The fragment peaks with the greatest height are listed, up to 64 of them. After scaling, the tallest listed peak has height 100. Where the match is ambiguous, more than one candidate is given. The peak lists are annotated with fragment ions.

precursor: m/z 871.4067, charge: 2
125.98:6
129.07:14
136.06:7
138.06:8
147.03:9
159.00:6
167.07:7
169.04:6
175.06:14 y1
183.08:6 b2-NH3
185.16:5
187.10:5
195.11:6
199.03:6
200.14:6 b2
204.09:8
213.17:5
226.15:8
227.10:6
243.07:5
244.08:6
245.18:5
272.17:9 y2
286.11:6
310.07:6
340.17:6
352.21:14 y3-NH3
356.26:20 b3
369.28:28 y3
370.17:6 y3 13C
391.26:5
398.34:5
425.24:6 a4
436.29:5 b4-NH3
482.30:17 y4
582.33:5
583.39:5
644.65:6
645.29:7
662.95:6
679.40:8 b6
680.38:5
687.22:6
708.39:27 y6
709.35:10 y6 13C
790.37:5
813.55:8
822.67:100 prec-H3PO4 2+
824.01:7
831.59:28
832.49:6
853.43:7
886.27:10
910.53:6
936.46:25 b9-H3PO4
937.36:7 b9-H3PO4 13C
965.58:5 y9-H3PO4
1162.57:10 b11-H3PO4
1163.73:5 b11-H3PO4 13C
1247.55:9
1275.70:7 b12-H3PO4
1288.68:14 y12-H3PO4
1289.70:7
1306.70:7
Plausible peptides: {"AQRPPEGMS[Phospho]PELPPR": 0.99}
Theoretical neutral mass: 1740.8019 Da; Precursor mass error: -1.7 ppm; Backbone bonds with an ion: 8 of 14; Measured neutral mass: 1740.799 Da; Order taken from the database: A1-Q2, P4-E6, G7-S9, P10-E11

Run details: Species: Mus musculus. Measured on Orbitrap Fusion Lumos. MS2 resolution: low (0.5 m/z tolerance).